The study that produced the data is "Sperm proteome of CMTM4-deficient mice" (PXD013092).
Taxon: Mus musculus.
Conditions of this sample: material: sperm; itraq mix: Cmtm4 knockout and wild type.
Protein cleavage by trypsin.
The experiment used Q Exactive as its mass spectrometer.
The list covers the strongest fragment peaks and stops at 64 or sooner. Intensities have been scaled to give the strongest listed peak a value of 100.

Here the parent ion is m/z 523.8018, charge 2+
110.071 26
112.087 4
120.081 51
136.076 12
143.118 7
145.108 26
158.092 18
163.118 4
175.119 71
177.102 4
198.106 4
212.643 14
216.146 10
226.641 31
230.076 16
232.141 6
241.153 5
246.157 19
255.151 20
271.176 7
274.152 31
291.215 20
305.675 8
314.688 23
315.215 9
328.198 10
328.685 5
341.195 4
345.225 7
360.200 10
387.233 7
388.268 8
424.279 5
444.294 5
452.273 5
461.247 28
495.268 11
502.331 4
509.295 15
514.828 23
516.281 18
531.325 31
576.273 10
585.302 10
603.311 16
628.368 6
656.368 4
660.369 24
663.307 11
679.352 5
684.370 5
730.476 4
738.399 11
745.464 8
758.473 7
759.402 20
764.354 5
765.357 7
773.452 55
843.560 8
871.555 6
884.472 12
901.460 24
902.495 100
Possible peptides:
- [+144.1021]-ELESVGIR (almost certain)
Modifications: an iTRAQ 4-plex tag on the N-terminus | Elemental formula: C42[13C]3H79N12[15N]O15 | Error: +0.1 ppm | Matched intensity: 39% | Cleavages seen: 7 of 7 | From protein: Developmentally-regulated GTP-binding protein 2 (Drg2, Q9QXB9) | Protein's organism: Mus musculus | Residues whose order the peaks leave open: none
Peak identities: 112.087 -> imm(R-NH3), 145.108 -> cleaved tag, 158.092 -> y1-NH3, 175.119 -> y1, 246.157 -> a1, 271.176 -> y2-NH3, 274.152 -> b1, 328.198 -> y3-NH3, 345.225 -> y3, 387.233 -> b2, 444.294 -> y4, 516.281 -> b3, 531.325 -> y5, 585.302 -> b4-H2O, 603.311 -> b4, 660.369 -> y6, 684.370 -> b5-H2O, 759.402 -> b6, 773.452 -> y7